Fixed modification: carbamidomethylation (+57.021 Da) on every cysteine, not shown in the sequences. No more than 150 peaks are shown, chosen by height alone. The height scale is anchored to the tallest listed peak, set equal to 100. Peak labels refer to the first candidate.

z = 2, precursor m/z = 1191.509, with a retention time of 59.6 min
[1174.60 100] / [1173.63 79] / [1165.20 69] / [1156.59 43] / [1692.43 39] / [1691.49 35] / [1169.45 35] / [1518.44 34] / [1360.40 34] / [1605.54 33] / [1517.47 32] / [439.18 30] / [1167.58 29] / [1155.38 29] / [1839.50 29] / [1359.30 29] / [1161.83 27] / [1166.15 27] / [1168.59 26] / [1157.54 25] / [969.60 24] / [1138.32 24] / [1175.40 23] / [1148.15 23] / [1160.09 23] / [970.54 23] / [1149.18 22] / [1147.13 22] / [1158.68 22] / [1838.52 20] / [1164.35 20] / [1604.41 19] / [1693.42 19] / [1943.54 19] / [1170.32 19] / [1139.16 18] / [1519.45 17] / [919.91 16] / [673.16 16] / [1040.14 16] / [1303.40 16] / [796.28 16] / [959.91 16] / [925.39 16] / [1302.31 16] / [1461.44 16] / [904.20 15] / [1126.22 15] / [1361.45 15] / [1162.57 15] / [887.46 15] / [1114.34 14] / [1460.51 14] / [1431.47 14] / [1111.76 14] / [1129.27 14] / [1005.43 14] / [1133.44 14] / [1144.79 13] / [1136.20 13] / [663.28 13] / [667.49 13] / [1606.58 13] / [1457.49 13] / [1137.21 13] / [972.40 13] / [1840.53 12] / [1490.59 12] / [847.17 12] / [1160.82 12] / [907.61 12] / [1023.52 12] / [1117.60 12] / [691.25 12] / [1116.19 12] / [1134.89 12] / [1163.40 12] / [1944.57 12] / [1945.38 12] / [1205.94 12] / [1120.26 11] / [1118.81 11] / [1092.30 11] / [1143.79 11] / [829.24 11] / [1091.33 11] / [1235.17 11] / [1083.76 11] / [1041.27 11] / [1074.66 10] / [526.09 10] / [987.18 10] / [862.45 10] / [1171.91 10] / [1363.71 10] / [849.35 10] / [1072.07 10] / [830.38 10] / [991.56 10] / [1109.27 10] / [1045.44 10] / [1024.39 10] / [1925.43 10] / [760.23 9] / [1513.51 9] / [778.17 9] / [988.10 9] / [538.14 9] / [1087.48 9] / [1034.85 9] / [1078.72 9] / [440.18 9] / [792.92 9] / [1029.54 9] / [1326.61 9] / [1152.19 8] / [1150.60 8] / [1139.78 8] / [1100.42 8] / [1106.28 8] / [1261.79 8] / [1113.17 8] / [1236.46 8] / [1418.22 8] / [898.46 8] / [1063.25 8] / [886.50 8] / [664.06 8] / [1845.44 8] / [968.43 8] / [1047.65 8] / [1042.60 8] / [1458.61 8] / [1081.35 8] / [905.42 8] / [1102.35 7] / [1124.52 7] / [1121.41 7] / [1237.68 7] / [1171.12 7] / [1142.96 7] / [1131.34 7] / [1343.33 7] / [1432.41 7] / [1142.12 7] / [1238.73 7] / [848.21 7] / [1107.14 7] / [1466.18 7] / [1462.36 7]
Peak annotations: y(3) (439.18), y(4) (538.14), y(6) (796.28), y(7) (925.39), y(8) (1040.14), y(10) (1302.31), y(11) (1359.30), y(12) (1460.51), y(13) (1517.47), y(14) (1604.41), y(15) (1691.49), y(16) (1838.52), y(16)^2 (919.91), y(19)^2 (1091.33), b(6) (691.25), b(7) (778.17), b(14) (1457.49), b(18) (1943.54), y(9)-H2O (1169.45), b(5)-H2O (526.09), b(6)-H2O (673.16), b(7)-H2O (760.23), b(8)-H2O (847.17), b(9)-H2O (904.20), a(6) (663.28), y(3) iso1 (440.18), b(8)-H2O iso1 (848.21), y(8) iso1 (1041.27), y(9)-H2O iso1 (1170.32), b(14) iso1 (1458.61), y(12) iso1 (1461.44), y(13) iso1 (1518.44), y(15) iso1 (1692.43), b(18) iso1 (1944.57)
Ranking:
#1 TVDEVFSSGTGDFDEEEVYEK (confidence 0.99)
Modifications: none; Calculated monoisotopic mass: 2381.0071 Da; Intensity explained: 25%; Observed mass: 2381.003 Da

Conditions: The digesting enzyme was trypsin. Spectra were acquired by CID fragmentation. Fragment tolerance: 0.5 m/z.